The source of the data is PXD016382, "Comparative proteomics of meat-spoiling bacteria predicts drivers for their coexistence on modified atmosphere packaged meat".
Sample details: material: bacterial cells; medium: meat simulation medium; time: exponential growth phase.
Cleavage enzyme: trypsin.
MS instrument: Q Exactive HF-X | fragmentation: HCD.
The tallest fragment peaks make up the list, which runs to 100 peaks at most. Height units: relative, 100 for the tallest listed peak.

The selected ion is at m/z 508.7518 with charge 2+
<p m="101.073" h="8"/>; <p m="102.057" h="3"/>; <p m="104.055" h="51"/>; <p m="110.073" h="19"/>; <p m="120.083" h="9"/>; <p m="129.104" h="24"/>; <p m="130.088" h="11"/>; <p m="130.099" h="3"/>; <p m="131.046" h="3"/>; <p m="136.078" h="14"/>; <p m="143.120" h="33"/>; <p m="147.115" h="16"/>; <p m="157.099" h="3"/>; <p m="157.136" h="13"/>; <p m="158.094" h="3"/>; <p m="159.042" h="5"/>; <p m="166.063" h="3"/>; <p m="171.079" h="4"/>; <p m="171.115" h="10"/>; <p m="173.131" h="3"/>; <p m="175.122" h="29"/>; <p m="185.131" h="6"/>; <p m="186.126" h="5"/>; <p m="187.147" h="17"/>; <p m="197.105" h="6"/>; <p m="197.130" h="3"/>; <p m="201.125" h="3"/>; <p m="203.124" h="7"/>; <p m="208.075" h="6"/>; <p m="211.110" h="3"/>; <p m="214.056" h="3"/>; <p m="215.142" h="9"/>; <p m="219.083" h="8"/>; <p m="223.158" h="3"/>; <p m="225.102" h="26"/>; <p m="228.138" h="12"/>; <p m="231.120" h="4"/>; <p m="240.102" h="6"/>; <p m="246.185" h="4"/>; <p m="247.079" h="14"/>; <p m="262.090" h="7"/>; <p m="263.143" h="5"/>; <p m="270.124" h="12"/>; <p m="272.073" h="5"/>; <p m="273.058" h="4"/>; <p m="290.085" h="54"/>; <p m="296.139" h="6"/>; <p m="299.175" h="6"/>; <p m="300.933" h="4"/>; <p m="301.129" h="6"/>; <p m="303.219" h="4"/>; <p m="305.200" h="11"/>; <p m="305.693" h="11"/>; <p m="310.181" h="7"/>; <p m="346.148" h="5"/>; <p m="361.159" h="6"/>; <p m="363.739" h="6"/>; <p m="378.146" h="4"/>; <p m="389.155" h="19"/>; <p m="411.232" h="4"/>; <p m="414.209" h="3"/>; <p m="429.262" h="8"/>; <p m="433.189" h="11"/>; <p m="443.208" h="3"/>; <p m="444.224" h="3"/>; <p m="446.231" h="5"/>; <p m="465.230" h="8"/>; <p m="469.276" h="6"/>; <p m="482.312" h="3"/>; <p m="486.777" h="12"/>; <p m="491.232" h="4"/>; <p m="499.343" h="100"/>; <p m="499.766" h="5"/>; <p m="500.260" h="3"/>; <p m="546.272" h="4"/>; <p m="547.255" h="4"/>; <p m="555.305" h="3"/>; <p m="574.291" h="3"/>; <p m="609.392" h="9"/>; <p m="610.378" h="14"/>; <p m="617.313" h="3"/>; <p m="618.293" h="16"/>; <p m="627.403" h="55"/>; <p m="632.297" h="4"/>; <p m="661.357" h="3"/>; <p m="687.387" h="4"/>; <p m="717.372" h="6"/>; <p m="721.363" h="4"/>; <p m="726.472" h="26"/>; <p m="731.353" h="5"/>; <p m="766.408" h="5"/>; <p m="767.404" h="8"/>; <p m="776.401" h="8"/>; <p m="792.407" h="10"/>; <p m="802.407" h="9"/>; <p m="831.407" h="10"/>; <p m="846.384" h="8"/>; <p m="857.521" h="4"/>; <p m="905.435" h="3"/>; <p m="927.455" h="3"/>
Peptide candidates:
1. SHAFYTYK 0.85
Mods: none
Monoisotopic mass: 1015.4763 Da
Precursor error: +12.5 ppm
Matched intensity: 17%
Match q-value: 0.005
Organism: Brochothrix thermosphacta
Peptide ends: one end was not made by the enzyme
Order not shown by the fragments: none
Explained peaks: y1 at 147.115, y2 at 310.181, y3 at 411.232, y4 at 574.291, y5 at 721.363, y6 at 792.407, y7^2 at 465.230, b2 at 225.102, b3 at 296.139, b4 at 443.208, y1-18 at 129.104, y1-17 at 130.088, a2 at 197.105, imm H at 110.073, imm F at 120.083, imm Y at 136.078